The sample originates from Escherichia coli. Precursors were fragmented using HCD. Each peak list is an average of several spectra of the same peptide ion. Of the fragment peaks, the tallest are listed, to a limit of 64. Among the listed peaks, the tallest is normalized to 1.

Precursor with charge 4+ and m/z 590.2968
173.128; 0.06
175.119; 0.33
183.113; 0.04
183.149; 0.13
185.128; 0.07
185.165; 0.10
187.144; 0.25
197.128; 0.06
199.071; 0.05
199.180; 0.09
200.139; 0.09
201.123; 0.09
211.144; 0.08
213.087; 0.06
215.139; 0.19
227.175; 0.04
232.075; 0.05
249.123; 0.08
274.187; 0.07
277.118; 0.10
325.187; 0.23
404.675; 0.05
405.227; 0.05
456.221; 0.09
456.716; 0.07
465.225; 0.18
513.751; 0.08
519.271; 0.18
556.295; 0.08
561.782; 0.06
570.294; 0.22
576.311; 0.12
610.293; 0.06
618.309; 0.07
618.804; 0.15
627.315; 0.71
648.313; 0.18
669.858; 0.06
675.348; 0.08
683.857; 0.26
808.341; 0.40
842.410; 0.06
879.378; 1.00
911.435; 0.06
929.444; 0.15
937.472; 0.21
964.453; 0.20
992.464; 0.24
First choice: RKEQGNESPLNIIAC[Carbamidomethyl]ENMVR
Certainty: 99%
Molecular formula: C96H164N32O33S2
Theoretical neutral mass: 2357.1580 Da
Intensity explained: 78%
Cleavages seen: 13 of 19
Organism: Escherichia coli
Ions assigned:
175.119: y(1)
183.149: int. PL-CO
185.128: int. IA
199.180: int. II-CO
211.144: int. PL
227.175: int. II
232.075: int. AC[Carbamidomethyl]
274.187: y(2)
325.187: int. PLN
404.675: y(6)^2
405.227: y(3)
456.221: b(8)-H2O^2
456.716: b(8)-NH3^2
465.225: b(8)^2
513.751: b(9)^2
519.271: y(4)
561.782: b(10)-NH3^2
570.294: b(10)^2
610.293: y(10)^2
618.309: b(11)-H2O^2
618.804: b(11)-NH3^2
627.315: b(11)^2
648.313: y(5)
675.348: b(12)-NH3^2
683.857: b(12)^2
808.341: y(6)
842.410: b(7)
879.378: y(7)
911.435: b(8)-H2O
929.444: b(8)
964.453: y(17)-NH3^2
992.464: y(8)